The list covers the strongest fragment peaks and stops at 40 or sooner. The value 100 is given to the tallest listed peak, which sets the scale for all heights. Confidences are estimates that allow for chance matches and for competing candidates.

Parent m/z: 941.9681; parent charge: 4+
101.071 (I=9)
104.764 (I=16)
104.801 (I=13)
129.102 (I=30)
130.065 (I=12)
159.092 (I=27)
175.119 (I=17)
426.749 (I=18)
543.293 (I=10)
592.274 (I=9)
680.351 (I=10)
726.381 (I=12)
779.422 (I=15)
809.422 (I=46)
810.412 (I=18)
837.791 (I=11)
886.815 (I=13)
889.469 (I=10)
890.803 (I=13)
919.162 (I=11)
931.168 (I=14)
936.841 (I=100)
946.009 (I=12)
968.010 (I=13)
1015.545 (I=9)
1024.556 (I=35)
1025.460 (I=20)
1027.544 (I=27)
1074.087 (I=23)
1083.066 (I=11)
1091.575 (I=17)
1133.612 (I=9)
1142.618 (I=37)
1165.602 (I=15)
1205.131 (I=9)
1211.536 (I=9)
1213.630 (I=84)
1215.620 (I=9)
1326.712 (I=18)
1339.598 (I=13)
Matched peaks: imm Q 101.07, y1-H2O 129.10, imm W 159.09, y6 726.38, y21+++ 809.42, y7-NH3 810.41, y16++ 889.47, y17++ 946.01, b9 1025.46, y18++ 1027.54, y19-NH3++ 1083.07, y19++ 1091.58, y21-NH3++ 1205.13, b10 1211.54, y21++ 1213.63, b11 1339.60
First choice: FKDSMSITDWQPFQYLEQHGSKGKVTPAFYTK, probability 90%
Modified residues: none
Formula: C174H254N42O50S
Mass error: +2.3 ppm
Share of listed intensity explained: 44%
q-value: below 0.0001
From protein: Peptidase M16 domain protein (Amuc_0576, B2UPD6)
Measured neutral mass: 3763.843 Da

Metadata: Sample origin: Akkermansia muciniphila ATCC BAA-835. The sample: strain: MucT (ATCC BAA-835); material: cells; medium: basal medium; treatment: vehicle control; time: 21 h. Protease: trypsin. Instrument and fragmentation method: Orbitrap Exploris 480, HCD.